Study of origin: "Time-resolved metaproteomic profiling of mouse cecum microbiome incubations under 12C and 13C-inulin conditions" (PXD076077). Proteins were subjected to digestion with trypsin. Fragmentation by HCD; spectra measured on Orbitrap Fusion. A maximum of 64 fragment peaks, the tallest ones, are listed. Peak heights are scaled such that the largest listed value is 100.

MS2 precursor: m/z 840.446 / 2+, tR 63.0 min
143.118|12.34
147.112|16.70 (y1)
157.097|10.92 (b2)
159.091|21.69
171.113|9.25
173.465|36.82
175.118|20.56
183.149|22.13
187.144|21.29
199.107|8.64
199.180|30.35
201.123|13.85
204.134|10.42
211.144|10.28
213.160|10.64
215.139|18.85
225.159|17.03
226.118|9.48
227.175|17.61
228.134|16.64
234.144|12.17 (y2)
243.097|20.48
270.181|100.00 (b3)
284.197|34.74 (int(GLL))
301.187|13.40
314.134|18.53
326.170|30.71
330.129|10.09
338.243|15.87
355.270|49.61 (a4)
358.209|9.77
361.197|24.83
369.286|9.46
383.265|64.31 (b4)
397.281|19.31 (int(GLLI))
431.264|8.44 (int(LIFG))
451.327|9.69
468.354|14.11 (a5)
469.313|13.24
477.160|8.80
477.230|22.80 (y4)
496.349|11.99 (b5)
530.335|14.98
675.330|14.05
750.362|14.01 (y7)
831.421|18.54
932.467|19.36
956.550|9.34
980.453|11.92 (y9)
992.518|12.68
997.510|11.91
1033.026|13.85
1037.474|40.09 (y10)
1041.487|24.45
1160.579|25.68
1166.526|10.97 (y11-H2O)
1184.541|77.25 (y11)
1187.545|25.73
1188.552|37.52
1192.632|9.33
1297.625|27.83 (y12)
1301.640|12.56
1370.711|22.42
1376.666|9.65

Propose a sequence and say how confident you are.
{"VGLLIFGTESSVDQSK": 0.99}

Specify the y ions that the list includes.
y1, y2, y4, y7, y9, y10, y11 and y12.